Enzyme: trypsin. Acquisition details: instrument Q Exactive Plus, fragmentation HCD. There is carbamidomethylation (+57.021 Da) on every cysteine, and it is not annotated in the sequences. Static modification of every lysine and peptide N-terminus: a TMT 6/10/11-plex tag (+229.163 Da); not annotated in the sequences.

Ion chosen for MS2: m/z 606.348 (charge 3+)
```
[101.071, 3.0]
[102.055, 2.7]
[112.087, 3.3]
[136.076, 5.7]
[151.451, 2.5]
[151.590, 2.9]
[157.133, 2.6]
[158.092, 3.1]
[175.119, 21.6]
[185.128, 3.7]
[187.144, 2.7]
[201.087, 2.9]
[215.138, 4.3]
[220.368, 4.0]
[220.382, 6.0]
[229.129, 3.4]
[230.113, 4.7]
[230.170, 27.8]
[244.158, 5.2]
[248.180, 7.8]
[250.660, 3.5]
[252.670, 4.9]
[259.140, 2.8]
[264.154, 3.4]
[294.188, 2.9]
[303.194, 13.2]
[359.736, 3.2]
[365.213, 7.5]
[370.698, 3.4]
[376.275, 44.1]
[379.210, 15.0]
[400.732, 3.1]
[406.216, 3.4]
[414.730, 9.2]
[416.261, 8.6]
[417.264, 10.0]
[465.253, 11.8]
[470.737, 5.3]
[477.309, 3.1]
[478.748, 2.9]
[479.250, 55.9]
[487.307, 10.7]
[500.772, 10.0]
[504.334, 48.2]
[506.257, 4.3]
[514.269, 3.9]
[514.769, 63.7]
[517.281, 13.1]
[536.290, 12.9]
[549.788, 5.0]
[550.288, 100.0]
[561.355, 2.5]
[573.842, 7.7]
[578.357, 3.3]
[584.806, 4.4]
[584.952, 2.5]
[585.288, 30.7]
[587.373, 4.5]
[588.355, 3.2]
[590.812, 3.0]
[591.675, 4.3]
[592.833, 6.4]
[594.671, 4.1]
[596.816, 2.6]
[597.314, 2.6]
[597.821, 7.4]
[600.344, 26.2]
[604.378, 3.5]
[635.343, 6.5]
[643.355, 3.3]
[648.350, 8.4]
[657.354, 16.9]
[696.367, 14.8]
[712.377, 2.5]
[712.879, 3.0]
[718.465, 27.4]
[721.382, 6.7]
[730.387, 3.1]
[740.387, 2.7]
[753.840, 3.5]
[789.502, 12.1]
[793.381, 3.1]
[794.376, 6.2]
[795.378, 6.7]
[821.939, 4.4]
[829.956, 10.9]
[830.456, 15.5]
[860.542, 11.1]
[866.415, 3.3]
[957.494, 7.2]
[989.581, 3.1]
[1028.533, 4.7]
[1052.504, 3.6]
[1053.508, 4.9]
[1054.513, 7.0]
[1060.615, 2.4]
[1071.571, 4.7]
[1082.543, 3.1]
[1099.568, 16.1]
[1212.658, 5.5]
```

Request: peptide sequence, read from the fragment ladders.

The precursor m/z of 606.348 at charge 3+ translates to a neutral mass of 1816.022 Da.

y ladder, starting at 19.018 for water plus a proton, read from the C-terminus:
y1 376.275: +357.257 = K(+229.16)
y2 504.334: +128.059 = Q
y4 718.465: +214.131 = a mass that would fit L/I + T
y5 789.502: +71.037 = A
y6 860.542: +71.040 = A
y7 989.581: +129.039 = E
y8 1060.615: +71.034 = A
How far from the last y ion to MH+? 756.41 = residues left unassigned

b ladder (N-terminus first), start = proton (1.007):
b(n) 957.494: +956.487 = residues left unassigned
b(n) 1028.533: +71.039 = A
b(n) 1099.568: +71.035 = A
b(n) 1212.658: +113.090 = L/I
Whole peptide (MH+, less water) minus the last b ion: 586.36 = residues left unassigned

b 1212.658 plus y 504.334 differs from the neutral mass plus two protons by 101.04 = T

That gives {756.41}AEAALTQK; these steps do not settle the rest. L stands for leucine or isoleucine, which have the same mass.

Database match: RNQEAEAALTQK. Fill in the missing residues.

- (+229.16)-RNQE: calculated 756.408, observed 756.41
The whole peptide comes to 1816.021 Da, against 1816.022 measured.

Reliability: almost certain, 99%
Fragment assignments:
101.07	Q immonium
102.06	E immonium
112.09	R-NH3 immonium
157.13	AL-CO internal
185.13	AL internal
187.14	LT-CO internal
201.09	EA internal
215.14	LT internal
230.11	TQ internal
230.17	intact tag
244.16	y2-NH3²⁺
250.66	b2²⁺
252.67	y2²⁺
294.19	y3-H2O²⁺
303.19	y3²⁺
359.74	y4²⁺
370.70	b4-NH3²⁺
376.28	y1
379.21	b4²⁺
406.22	b5-NH3²⁺
414.73	b5²⁺
470.74	b6-NH3²⁺
479.25	b6²⁺
487.31	y2-NH3
504.33	y2
506.26	b7-NH3²⁺
514.77	b7²⁺
550.29	b8²⁺
587.37	y3-H2O
588.36	y3-NH3
597.82	b9-H2O²⁺
600.34	precursor-H2O³⁺
648.35	b10-H2O²⁺
657.35	b10²⁺
712.38	b11-H2O²⁺
712.88	b11-H2O²⁺ M+1
718.47	y4
721.38	b11²⁺
740.39	b4-NH3
789.50	y5
860.54	y6
957.49	b6
989.58	y7
1028.53	b7
1060.62	y8
1071.57	a8
1082.54	b8-NH3
1099.57	b8
1212.66	b9